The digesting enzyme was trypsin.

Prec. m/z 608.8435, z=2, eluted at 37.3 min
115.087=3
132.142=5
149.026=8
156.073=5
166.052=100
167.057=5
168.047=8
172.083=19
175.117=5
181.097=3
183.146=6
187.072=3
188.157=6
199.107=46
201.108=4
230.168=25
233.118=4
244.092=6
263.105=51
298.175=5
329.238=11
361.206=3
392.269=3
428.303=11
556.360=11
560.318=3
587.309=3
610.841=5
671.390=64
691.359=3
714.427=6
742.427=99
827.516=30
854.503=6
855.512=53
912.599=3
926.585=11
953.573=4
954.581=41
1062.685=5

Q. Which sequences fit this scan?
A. {"[+229.1629]-VVQDAIVPM[+15.9949]": 0.99}

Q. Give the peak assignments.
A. 166.052 -> y1 | 263.105 -> y2 | 329.238 -> b1 | 428.303 -> b2 | 556.360 -> b3 | 671.390 -> b4 | 742.427 -> b5 | 855.512 -> b6 | 954.581 -> b7 | 199.107 -> y2-CH4SO | 298.175 -> y3-CH4SO | 714.427 -> a5 | 827.516 -> a6 | 926.585 -> a7 | 187.072 -> internal-DA | 244.092 -> internal-QD | 230.168 -> intact tag | 167.057 -> y1 13C

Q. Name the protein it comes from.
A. Importin N-terminal domain-containing protein (HaLaN_19738, A0A699ZJ15, Haematococcus lacustris), residues 56 to 64; the same sequence is also encoded elsewhere (other genes: 1).

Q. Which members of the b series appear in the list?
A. b1, b2, b3, b4, b5, b6 and b7.

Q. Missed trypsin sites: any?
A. Count: 0.